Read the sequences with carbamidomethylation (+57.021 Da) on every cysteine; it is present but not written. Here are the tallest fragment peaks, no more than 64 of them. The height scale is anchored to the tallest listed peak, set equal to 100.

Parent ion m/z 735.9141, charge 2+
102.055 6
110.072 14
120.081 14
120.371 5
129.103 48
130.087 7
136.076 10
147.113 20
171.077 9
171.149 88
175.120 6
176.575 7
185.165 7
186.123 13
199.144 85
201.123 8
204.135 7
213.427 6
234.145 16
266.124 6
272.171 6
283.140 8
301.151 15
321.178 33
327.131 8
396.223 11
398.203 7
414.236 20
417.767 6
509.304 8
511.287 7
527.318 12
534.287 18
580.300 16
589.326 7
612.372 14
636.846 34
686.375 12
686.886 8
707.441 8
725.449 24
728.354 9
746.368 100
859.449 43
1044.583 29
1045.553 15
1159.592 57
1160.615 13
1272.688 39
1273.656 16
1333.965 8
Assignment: VVIDGKLPDNVSSK
Reliability: 99%
Modified residues: none
Formula: C64H111N17O22
Theoretical neutral mass: 1469.8090 Da
Error: +3.2 ppm
Share of listed intensity explained: 76%
Bonds covered: 10 of 13
Organism: Anaerostipes caccae
Precursor neutral mass: 1469.814 Da
Fragment assignments: 129.103 [y1-H2O] | 130.087 [y1-NH3] | 147.113 [y1] | 171.149 [a2] | 186.123 [int. GK] | 199.144 [b2] | 234.145 [y2] | 301.151 [int. DGK] | 321.178 [y3] | 327.131 [int. PDN] | 414.236 [int. IDGK] | 534.287 [y5] | 580.300 [y11^2] | 612.372 [b6] | 636.846 [y12^2] | 686.375 [y13^2] | 707.441 [b7-H2O] | 725.449 [b7] | 728.354 [y7-H2O] | 746.368 [y7] | 859.449 [y8] | 1044.583 [y10] | 1159.592 [y11] | 1272.688 [y12]

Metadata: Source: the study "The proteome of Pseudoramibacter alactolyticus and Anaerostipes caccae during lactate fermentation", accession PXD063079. The study covers Anaerostipes caccae and Pseudoramibacter alactolyticus. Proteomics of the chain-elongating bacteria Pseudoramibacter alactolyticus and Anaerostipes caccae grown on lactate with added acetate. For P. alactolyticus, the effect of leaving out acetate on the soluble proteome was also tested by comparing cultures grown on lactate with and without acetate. Mid-exponential cell pellets lysed by bead beating in deoxycholate/B-PER, TCA precipitation, reduction/alkylation, trypsin digestion, C18 tip cleanup; label-free nanoLC-MS/MS on Q Exactive, C18, positive mode, Top10 DDA. Experimental condition: material: cells; time: mid-exponential phase. Protein cleavage by trypsin. Mass spectrometer: Q Exactive. Fragmentation method: HCD.